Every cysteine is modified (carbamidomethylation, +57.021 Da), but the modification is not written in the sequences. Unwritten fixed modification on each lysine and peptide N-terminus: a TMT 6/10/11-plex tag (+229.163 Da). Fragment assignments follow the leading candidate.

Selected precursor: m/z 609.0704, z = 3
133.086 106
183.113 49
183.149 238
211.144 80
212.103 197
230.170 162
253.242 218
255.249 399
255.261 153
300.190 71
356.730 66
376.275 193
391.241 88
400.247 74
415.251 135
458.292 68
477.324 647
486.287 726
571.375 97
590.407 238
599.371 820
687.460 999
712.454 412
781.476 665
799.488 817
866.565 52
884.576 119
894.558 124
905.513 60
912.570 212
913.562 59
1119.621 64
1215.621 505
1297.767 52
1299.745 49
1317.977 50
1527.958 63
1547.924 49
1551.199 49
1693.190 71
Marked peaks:
m/z 376.28: y1 +K
m/z 477.32: y2 +T
m/z 590.41: y3 +I
m/z 687.46: y4 +P
m/z 415.25: b2 +GQ
m/z 486.29: b3 +A
m/z 599.37: b4 +L
m/z 712.45: b5 +I
m/z 799.49: b6 +S
m/z 912.57: b7 +L
m/z 781.48: b6-H2O
m/z 894.56: b7-H2O
m/z 458.29: a3
m/z 571.38: a4
m/z 884.58: a7
m/z 183.15: LP-CO internal
m/z 211.14: LP internal
m/z 230.17: cleaved tag
Peptide: GQALISLILPITK
Match probability: 0.99
PTMs: only the fixed ones
Chemical formula: C80[13C]8H155N17[15N]2O21
Calculated monoisotopic mass: 1824.1854 Da
Backbone bonds with an ion: 10 of 12
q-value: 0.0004
Source protein: Complement C3-like (A0A3Q2EAS2)
Protein positions: 508-520
Residues whose order the peaks leave open: G1-Q2

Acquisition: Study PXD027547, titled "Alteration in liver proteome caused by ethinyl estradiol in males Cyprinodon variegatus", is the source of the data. Organism: Cyprinodon variegatus. Experimental condition: run type: fraction series; material: liver; sex: male; TMT mix: 5 ethinyl estradiol 100 ng/L pools and 5 solvent control (DMSO) pools; time: 7 days exposure. The sample was digested using trypsin. Data were collected on LTQ Orbitrap Elite.